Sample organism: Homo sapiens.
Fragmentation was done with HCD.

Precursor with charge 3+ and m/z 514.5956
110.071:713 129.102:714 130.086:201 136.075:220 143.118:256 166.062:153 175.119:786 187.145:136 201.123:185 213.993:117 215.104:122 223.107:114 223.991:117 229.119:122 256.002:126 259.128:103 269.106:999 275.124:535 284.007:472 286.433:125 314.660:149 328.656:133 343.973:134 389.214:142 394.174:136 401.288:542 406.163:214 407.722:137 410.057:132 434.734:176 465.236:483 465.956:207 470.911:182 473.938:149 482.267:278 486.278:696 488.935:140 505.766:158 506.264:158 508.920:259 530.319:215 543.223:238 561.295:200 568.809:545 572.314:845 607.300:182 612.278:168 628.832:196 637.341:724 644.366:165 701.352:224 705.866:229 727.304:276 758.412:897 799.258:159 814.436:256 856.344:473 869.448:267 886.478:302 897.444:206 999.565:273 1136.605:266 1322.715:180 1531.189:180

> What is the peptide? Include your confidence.
MHHHLQNNELLR
Confidence: 99%

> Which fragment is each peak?
110.071  imm(H)
175.119  y1
269.106  b2
275.124  int HH
328.656  b5^2
401.288  y3
406.163  b3
434.734  y7-H2O^2
470.911  y11^3
508.920  precursor-NH3^3
530.319  y4
543.223  b4
568.809  y9^2
628.832  y10-NH3^2
637.341  y10^2
644.366  y5
705.866  y11^2
758.412  y6
869.448  y7-NH3
886.478  y7
999.565  y8
1136.605  y9